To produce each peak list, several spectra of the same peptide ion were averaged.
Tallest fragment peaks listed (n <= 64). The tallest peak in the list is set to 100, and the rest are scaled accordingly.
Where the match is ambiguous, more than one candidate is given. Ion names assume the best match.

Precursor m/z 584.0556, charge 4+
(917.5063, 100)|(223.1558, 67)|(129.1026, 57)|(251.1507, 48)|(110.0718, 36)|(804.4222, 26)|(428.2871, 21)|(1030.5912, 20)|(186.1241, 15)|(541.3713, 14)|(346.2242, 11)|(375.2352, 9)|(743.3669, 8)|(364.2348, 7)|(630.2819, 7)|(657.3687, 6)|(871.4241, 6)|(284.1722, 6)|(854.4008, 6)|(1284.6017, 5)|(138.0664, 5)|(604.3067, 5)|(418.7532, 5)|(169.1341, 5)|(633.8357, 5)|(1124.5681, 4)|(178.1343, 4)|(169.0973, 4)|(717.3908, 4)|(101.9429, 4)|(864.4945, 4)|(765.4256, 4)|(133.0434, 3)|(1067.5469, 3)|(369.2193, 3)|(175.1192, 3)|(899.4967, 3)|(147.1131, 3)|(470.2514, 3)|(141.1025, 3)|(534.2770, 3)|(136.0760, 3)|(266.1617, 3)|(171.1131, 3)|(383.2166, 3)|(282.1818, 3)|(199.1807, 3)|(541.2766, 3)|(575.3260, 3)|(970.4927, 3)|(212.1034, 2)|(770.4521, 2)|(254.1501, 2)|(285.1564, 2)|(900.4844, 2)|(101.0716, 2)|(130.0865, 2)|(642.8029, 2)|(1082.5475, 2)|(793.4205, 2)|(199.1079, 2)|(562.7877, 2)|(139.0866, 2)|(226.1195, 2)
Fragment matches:
  147.1131 y_1 +K
  284.1722 y_2 +H
  470.2514 y_3 +W
  630.2819 y_4 +C(cam)
  743.3669 y_5 +I
  871.4241 y_6 +Q
  970.4927 y_7 +V
  1067.5469 y_8 +P
  534.2770 y_8++
  1124.5681 y_9 +G
  562.7877 y_9++
  1284.6017 y_10 +C(cam)
  642.8029 y_10++
  186.1241 b_2 +GK
  633.8357 b_12++
  129.1026 y_1-H2O
  130.0865 y_1-NH3
  266.1617 y_2-H2O
  169.0973 b_2-NH3
  101.0716 immonium Q
  110.0718 immonium H
  133.0434 immonium C(cam)
Rank 1: GKPTNKPNLVC(cam)GPVQIC(cam)WHK
Confidence in the match: high
PTMs: carbamidomethylation on C11 and carbamidomethylation on C17
Molecular formula: C103H165N31O27S2
Theoretical neutral mass: 2332.1933 Da
Order not fixed by the main ion series: G1-K2, P3-V10

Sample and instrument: The sample was obtained from Escherichia coli. Acquired with HCD fragmentation.